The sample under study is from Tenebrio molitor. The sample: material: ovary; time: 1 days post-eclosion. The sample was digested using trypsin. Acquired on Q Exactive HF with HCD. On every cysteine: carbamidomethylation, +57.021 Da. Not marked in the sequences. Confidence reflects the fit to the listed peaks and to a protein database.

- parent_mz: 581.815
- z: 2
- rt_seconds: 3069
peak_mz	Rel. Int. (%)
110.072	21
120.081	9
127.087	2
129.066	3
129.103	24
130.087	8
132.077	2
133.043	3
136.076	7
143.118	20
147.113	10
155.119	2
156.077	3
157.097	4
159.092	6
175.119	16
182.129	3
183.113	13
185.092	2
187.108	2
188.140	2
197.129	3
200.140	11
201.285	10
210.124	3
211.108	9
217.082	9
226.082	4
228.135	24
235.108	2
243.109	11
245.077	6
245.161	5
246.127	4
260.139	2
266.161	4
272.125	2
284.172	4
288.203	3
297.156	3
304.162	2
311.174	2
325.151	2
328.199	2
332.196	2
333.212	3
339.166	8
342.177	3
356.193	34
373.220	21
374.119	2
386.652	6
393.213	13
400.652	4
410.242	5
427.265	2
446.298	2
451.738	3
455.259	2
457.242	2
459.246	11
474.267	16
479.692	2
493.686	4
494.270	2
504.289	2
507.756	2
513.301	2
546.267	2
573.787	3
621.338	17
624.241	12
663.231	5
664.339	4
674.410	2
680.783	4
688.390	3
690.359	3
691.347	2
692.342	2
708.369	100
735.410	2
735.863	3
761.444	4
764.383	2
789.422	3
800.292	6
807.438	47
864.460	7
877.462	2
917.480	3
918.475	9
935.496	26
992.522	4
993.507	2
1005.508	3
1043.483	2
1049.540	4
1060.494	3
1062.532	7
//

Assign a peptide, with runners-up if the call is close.
LNQVSFTPTR - 0.99

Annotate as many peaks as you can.
120.081 F immonium | 175.119 y1 | 187.108 internal-VS | 200.140 a2 | 210.124 b2-H2O | 211.108 b2-NH3 | 228.135 b2 | 235.108 internal-SF | 243.109 internal-NQ | 311.174 y5++ | 328.199 a3 | 339.166 b3-NH3 | 342.177 internal-NQV | 356.193 b3 | 373.220 y3 | 427.265 a4 | 455.259 b4 | 457.242 y4-NH3 | 459.246 y8-H2O++ | 474.267 y4 | 621.338 y5 | 690.359 y6-H2O | 691.347 y6-NH3 | 708.369 y6 | 789.422 y7-H2O | 807.438 y7 | 917.480 y8-H2O | 918.475 y8-NH3 | 935.496 y8 | 1049.540 y9

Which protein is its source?
Cytochrome c oxidase subunit 2 (COX2, A0A075CDH3), residues 179 to 188.

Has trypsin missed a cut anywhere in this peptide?
Zero missed sites.